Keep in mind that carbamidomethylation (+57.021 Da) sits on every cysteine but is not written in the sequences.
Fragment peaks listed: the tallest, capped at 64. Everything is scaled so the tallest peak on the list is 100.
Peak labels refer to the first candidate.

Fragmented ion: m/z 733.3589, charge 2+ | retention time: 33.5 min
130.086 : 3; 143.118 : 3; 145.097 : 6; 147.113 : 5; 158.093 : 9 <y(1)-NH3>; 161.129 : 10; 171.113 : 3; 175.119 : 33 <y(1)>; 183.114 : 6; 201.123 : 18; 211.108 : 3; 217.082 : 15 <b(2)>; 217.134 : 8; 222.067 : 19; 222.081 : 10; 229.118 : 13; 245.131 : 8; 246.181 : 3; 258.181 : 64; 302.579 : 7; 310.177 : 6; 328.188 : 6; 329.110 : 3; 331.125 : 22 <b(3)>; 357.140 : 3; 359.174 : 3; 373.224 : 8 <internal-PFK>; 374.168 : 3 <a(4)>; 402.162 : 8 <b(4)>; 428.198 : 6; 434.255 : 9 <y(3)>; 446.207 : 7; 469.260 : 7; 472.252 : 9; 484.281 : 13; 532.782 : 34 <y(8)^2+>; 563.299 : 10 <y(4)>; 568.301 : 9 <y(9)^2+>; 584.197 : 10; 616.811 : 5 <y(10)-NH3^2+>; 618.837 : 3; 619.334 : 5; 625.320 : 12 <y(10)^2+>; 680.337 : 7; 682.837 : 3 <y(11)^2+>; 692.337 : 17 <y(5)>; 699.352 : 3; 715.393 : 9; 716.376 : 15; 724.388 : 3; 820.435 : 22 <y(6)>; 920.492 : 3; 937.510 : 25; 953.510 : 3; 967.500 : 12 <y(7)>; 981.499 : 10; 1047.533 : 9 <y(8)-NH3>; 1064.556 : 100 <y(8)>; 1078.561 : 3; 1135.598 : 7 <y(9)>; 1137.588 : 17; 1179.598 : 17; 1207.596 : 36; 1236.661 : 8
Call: TDNAPFKEEMKR 99%
PTMs: none | Molecular formula: C62H100N18O21S | Monoisotopic mass: 1464.7031 Da | Explained intensity: 45% | Backbone bonds with an ion: 10 of 11 | Protein: Beta-galactosidase (KK1_024130, A0A151TL62)

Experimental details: The analysed material came from Cajanus cajan. Sample conditions: material: leaf. The protease used was trypsin. Acquisition was done on Q Exactive HF.